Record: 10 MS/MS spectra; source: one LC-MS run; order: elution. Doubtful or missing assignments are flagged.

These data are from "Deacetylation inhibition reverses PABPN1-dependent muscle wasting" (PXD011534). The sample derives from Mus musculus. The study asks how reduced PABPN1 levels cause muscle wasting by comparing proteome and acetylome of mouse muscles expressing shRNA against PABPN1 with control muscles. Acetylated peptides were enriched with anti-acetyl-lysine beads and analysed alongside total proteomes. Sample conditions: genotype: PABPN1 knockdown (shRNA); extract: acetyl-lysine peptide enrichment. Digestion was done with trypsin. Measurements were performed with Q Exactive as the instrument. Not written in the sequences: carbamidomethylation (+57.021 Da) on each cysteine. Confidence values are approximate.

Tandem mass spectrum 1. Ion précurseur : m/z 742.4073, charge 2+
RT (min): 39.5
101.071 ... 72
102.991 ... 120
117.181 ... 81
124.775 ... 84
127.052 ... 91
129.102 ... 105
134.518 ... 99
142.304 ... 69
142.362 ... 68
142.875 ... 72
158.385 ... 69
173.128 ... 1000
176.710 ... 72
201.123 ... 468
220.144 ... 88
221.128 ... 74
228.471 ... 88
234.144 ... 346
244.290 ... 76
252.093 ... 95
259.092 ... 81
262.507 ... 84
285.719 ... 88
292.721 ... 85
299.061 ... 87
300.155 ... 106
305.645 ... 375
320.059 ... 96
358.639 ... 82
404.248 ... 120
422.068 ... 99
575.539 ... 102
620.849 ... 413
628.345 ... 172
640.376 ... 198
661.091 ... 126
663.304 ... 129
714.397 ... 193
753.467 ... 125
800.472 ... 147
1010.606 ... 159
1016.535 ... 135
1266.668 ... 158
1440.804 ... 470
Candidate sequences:
#1 TVTEEK(ac)IHVAVSK with an M+1 precursor | low, 60%
Identified fragments: 129.10 (y_1-H2O+), 173.13 (a_2+), 201.12 (b_2+), 234.14 (y_2+), 404.25 (y_4+), 640.38 (y_6+), 753.47 (y_7+)

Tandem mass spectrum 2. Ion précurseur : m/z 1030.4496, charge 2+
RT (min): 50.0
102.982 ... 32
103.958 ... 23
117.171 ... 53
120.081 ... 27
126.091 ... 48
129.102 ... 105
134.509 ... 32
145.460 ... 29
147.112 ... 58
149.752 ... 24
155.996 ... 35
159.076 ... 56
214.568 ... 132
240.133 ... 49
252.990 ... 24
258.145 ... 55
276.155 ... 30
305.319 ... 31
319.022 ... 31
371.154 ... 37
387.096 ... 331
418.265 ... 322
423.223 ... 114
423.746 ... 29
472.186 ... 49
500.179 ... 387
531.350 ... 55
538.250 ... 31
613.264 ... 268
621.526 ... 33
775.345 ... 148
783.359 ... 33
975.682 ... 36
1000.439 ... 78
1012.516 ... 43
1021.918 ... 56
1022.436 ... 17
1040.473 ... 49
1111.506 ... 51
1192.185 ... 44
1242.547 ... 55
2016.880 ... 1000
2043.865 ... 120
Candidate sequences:
#1 SAETEK(ac)EMANMKEDFEK with an M+1 precursor | very high, 99%
Identified fragments: 120.08 (imm F), 126.09 (imm K(ac)-NH3), 129.10 (y_1-H2O+), 147.11 (y_1+), 159.08 (b_2+), 258.15 (y_2-H2O+), 276.16 (y_2+), 371.15 (b_4-H2O+), 423.22 (y_3+), 538.25 (y_4+), 613.26 (y_10-NH3++), 1040.47 (y_8+), 1111.51 (y_9+), 1242.55 (y_10+)

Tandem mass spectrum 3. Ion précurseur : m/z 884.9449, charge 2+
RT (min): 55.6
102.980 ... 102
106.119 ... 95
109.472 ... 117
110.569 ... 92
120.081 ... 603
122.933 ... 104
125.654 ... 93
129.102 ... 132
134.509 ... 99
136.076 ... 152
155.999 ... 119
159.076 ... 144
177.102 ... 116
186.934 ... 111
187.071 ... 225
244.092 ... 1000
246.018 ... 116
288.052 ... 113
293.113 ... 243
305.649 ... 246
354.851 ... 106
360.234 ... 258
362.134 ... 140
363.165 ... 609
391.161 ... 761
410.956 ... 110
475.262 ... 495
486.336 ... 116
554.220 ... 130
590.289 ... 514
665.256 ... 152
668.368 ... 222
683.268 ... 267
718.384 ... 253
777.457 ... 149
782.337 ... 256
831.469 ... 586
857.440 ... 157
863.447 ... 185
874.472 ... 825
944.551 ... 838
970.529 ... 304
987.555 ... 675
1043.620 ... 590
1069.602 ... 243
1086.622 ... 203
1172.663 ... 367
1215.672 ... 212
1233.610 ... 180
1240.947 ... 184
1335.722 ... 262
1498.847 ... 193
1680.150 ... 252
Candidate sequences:
#1 DAGFYEVILK(carb)DDRGK | moderate, 80%
Identified fragments: 120.08 (imm F), 129.10 (y_1-H2O+), 136.08 (imm Y), 159.08 (a_2+), 187.07 (b_2+), 244.09 (b_3+), 293.11 (YE internal), 360.23 (y_3+), 363.17 (a_4+), 391.16 (b_4+), 475.26 (y_4+), 554.22 (b_5+), 590.29 (y_5+), 665.26 (b_6-H2O+), 683.27 (b_6+), 782.34 (b_7+), 857.44 (y_7-NH3+), 874.47 (y_7+), 970.53 (y_8-NH3+), 987.56 (y_8+), 1069.60 (y_9-NH3+), 1086.62 (y_9+), 1215.67 (y_10+)

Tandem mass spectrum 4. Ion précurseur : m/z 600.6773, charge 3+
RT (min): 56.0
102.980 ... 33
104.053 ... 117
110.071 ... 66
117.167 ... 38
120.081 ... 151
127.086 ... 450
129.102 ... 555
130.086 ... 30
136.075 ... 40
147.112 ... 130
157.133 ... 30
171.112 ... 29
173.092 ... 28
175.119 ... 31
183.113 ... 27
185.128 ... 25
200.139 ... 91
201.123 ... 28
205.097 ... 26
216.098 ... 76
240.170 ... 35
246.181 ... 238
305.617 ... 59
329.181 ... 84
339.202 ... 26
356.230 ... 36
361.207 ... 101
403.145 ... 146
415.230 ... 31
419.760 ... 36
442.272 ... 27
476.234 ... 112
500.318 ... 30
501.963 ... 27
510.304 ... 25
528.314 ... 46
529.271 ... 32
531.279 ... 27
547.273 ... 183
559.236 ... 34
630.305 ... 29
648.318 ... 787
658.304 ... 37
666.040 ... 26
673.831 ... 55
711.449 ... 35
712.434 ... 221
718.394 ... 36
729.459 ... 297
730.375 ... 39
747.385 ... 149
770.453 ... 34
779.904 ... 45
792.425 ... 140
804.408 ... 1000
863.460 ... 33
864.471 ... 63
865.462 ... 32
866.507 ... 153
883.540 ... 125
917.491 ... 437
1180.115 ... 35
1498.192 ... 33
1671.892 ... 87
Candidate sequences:
#1 AKSQIALK(ac)LGVTADDVK with an M+1 precursor | very high, 99%
Identified fragments: 129.10 (y_1-H2O+), 130.09 (y_1-NH3+), 147.11 (y_1+), 157.13 (IA-CO internal), 171.11 (LG internal), 173.09 (TA internal), 183.11 (b_2-NH3+), 185.13 (IA internal), 200.14 (b_2+), 201.12 (VT internal), 216.10 (SQ internal), 246.18 (y_2+), 329.18 (SQI internal), 361.21 (y_3+), 403.15 (TADD internal), 415.23 (b_4+), 476.23 (y_4+), 500.32 (a_5+), 510.30 (b_5-H2O+), 528.31 (b_5+), 547.27 (y_5+), 630.31 (y_6-H2O+), 648.32 (y_6+), 712.43 (b_7+), 747.39 (y_7+), 804.41 (y_8+), 917.49 (y_9+)

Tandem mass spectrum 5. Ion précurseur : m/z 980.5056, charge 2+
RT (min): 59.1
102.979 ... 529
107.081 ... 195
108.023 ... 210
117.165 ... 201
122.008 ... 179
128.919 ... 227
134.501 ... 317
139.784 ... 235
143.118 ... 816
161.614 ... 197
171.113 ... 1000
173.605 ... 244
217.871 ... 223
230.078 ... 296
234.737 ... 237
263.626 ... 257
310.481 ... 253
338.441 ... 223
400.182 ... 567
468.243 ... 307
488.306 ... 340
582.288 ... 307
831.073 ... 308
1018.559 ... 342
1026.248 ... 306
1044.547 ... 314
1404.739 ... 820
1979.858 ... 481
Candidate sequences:
#1 AVNDLGTVEIECK(ac)LEVK with an M+1 precursor | low, 55%
#2 AVNDLGTVEIECKLEVK(ac) with an M+1 precursor | very low, 5%
Same sequence; the site is what is uncertain.
Identified fragments, assuming the first: 143.12 (a_2+), 171.11 (b_2+), 400.18 (b_4+), 488.31 (y_4+)

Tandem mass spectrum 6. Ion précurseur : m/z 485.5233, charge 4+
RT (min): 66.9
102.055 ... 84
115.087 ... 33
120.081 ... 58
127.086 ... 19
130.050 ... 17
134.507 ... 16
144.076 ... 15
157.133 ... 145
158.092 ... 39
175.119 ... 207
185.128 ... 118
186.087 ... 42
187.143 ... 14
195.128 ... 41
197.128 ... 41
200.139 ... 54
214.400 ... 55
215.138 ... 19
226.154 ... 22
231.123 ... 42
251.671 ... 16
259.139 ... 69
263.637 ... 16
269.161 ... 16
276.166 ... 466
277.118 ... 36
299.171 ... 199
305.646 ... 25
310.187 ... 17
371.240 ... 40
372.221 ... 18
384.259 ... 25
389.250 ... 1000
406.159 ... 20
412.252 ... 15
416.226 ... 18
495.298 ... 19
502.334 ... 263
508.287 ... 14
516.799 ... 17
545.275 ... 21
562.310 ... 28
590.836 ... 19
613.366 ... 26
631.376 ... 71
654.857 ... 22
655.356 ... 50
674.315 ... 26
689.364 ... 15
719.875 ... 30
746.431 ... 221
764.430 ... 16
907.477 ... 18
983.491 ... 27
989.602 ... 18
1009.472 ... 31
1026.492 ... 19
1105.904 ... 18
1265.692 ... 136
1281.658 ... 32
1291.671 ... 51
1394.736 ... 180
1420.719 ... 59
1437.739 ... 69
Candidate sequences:
#1 LANLSKHPK(carb)FEEILTR | moderate, 80%
#2 LANLSK(carb)HPKFEEILTR | very low, 10%
Same sequence; the site is what is uncertain.
Identified fragments, assuming the first: 102.06 (imm E), 120.08 (imm F), 157.13 (a_2+), 158.09 (y_1-NH3+), 175.12 (y_1+), 185.13 (b_2+), 186.09 (AN internal), 187.14 (LT-CO internal), 195.13 (y_3++), 197.13 (LT-H2O internal), 215.14 (LT internal), 251.67 (y_4++), 259.14 (y_2-NH3+), 269.16 (PK(carb) internal), 276.17 (y_2+), 277.12 (FE internal), 299.17 (b_3+), 371.24 (y_3-H2O+), 372.22 (y_3-NH3+), 384.26 (a_4+), 389.25 (y_3+), 406.16 (FEE internal), 412.25 (b_4+), 416.23 (PK(carb)F internal), 502.33 (y_4+), 508.29 (b_9-NH3++), 516.80 (b_9++), 613.37 (y_5-H2O+), 631.38 (y_5+), 654.86 (b_11++), 674.32 (PK(carb)FEE internal), 746.43 (b_7-H2O+), 907.48 (y_7+), 1291.67 (b_11-NH3+), 1420.72 (b_12-NH3+), 1437.74 (b_12+)

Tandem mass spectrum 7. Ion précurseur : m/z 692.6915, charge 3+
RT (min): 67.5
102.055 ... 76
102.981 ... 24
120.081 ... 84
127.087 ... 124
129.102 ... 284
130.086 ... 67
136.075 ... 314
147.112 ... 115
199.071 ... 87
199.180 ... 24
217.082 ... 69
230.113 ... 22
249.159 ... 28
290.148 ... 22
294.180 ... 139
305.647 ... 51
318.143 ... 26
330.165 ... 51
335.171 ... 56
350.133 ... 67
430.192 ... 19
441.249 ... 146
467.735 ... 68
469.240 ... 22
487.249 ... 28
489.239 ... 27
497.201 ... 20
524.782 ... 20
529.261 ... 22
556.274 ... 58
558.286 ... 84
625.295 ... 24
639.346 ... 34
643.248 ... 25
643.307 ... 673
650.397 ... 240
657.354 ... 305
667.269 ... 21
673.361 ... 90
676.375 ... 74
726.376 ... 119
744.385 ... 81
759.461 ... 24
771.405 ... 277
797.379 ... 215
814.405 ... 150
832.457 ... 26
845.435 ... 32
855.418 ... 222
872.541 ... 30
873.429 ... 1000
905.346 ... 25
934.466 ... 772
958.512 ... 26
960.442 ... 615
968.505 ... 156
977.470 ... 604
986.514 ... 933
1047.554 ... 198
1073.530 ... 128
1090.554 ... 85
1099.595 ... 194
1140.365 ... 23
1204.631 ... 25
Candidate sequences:
#1 KTQEAVSELIYK(carb)SDFFK | high, 90%
Identified fragments: 102.06 (imm E), 120.08 (imm F), 129.10 (y_1-H2O+), 130.09 (y_1-NH3+), 136.08 (imm Y), 147.11 (y_1+), 199.07 (SE-H2O internal), 217.08 (SE internal), 230.11 (TQ internal), 294.18 (y_2+), 330.17 (SEL internal), 335.17 (YK(carb) internal), 350.13 (SDF internal), 430.19 (TQEA internal), 441.25 (y_3+), 469.24 (b_4-H2O+), 487.25 (b_4+), 489.24 (y_7++), 497.20 (SDFF internal), 556.27 (y_4+), 558.29 (b_5+), 625.30 (y_5-H2O+), 639.35 (b_6-H2O+), 643.31 (y_5+), 657.35 (b_6+), 726.38 (b_7-H2O+), 744.39 (b_7+), 797.38 (y_6-NH3+), 814.41 (y_6+), 845.44 (a_8+), 855.42 (b_8-H2O+), 873.43 (b_8+), 958.51 (a_9+), 960.44 (y_7-NH3+), 968.51 (b_9-H2O+), 977.47 (y_7+), 986.51 (b_9+), 1073.53 (y_8-NH3+), 1090.55 (y_8+), 1099.60 (b_10+)

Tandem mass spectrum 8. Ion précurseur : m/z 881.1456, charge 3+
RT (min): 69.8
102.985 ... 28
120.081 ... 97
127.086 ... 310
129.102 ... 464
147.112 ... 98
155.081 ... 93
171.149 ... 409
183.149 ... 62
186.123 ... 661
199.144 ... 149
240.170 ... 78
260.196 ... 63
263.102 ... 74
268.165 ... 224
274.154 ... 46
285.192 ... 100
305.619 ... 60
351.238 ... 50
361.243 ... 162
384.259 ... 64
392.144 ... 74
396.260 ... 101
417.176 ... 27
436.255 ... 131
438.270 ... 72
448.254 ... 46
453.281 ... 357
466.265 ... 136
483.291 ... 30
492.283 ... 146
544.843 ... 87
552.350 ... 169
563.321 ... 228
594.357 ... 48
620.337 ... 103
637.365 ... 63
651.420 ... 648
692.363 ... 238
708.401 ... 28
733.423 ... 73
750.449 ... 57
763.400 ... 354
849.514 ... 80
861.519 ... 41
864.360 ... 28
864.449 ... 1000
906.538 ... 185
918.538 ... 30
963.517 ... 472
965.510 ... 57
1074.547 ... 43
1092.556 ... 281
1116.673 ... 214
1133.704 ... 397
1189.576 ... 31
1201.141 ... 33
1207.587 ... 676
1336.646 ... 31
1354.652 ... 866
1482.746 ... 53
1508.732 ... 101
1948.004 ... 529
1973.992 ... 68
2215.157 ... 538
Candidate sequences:
#1 VVGKPGIPTGPIK(ac)FDEVTAEAMTLK with an M+1 precursor | very high, 99%
Identified fragments: 120.08 (imm F), 127.09 (PG-CO internal), 129.10 (y_1-H2O+), 147.11 (y_1+), 155.08 (PG internal), 171.15 (a_2+), 186.12 (GK internal), 199.14 (b_2+), 260.20 (y_2+), 263.10 (FD internal), 268.17 (PGI internal), 285.19 (VGK internal), 361.24 (y_3+), 384.26 (b_4+), 392.14 (FDE internal), 396.26 (KPGI internal), 438.27 (GPIK(ac) internal), 466.27 (PGIPT internal), 492.28 (y_4+), 563.32 (y_5+), 651.42 (b_7+), 692.36 (y_6+), 763.40 (y_7+), 849.51 (b_9+), 864.45 (y_8+), 906.54 (b_10+), 963.52 (y_9+), 1074.55 (y_10-H2O+), 1092.56 (y_10+), 1116.67 (b_12+), 1189.58 (y_11-H2O+), 1207.59 (y_11+), 1336.65 (y_12-H2O+), 1354.65 (y_12+)

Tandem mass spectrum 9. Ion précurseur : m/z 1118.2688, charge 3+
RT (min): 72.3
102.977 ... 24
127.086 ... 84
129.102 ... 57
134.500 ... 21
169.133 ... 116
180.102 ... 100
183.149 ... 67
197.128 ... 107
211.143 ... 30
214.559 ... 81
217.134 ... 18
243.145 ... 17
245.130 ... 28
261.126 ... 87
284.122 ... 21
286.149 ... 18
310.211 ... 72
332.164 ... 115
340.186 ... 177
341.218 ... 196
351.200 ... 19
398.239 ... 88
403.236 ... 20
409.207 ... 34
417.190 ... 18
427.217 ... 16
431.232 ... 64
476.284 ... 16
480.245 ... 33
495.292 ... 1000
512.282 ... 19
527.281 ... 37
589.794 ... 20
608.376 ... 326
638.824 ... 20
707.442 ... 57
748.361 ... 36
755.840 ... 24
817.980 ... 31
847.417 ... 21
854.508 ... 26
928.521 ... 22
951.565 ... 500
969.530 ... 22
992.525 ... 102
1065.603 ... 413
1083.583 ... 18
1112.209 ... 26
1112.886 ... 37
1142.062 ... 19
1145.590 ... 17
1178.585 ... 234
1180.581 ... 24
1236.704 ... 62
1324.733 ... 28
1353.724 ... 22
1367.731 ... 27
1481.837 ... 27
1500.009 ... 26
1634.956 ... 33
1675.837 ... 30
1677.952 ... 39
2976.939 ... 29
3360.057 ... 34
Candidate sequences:
#1 IM(ox)AVNKYGVGEPLESAPVLMK(ac)NPFVLPGPPK with an M+2 precursor | moderate, 70%
#2 IM(ox)AVNKYGVGEPLESAPVLMK(ac)N(deam)PFVLPGPPK with an M+1 precursor | very low, 20%
A deamidated peptide is hard to tell from a heavier isotope of the unmodified one.
Identified fragments, assuming the first: 129.10 (y_1-H2O+), 183.15 (PL-CO internal), 197.13 (b_2-CH4SO+), 211.14 (PL internal), 243.15 (NK internal), 245.13 (LM internal), 261.13 (b_2+), 284.12 (GEP internal), 310.21 (PVL internal), 332.16 (b_3+), 340.19 (EPL internal), 341.22 (y_3+), 398.24 (y_4+), 403.24 (a_4+), 427.22 (PLES internal), 431.23 (b_4+), 476.28 (y_9++), 495.29 (y_5+), 589.79 (b_11++), 608.38 (y_6+), 707.44 (y_7+), 854.51 (y_8+), 928.52 (b_9-CH4SO+), 951.57 (y_9+), 992.53 (b_9+), 1065.60 (y_10+), 1178.59 (b_11+), 1675.84 (b_16+)

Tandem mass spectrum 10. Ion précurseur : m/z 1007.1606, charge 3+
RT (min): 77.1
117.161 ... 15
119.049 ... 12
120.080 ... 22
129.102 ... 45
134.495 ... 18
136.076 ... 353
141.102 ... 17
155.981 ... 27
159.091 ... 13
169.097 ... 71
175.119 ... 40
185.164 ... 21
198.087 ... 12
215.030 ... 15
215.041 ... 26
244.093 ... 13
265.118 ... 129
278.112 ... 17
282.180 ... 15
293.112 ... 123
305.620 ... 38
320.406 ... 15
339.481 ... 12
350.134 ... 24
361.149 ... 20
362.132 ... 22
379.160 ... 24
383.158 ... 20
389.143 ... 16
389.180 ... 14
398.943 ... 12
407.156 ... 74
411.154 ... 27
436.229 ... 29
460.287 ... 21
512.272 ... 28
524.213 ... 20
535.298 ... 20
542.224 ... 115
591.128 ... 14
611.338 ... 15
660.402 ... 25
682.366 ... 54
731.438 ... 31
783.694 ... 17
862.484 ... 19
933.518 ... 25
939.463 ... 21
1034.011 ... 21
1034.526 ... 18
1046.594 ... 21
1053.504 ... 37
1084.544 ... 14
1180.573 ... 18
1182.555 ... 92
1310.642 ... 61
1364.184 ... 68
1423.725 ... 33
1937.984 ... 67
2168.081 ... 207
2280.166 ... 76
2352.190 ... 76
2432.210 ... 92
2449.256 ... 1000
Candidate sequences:
#1 YEGGYPALTEVMNK(ac)LKENQEFVNFR with an M+1 precursor | very high, 99%
Identified fragments: 120.08 (imm F), 136.08 (imm Y), 141.10 (PA-CO internal), 169.10 (PA internal), 175.12 (y_1+), 244.09 (EN internal), 265.12 (a_2+), 278.11 (GGY internal), 282.18 (PAL internal), 293.11 (b_2+), 350.13 (b_3+), 379.16 (a_4+), 389.14 (b_4-H2O+), 389.18 (GYPA internal), 407.16 (b_4+), 436.23 (y_3+), 512.27 (PALTE internal), 535.30 (y_4+), 611.34 (PALTEV internal), 682.37 (y_5+), 939.46 (y_7+), 1034.01 (y_16++), 1053.50 (y_8+), 1084.54 (y_17++), 1182.56 (y_9+), 1310.64 (y_10+), 1423.73 (y_11+), 1937.98 (y_15+), 2168.08 (y_17+), 2352.19 (y_19+), 2432.21 (y_20-NH3+), 2449.26 (y_20+)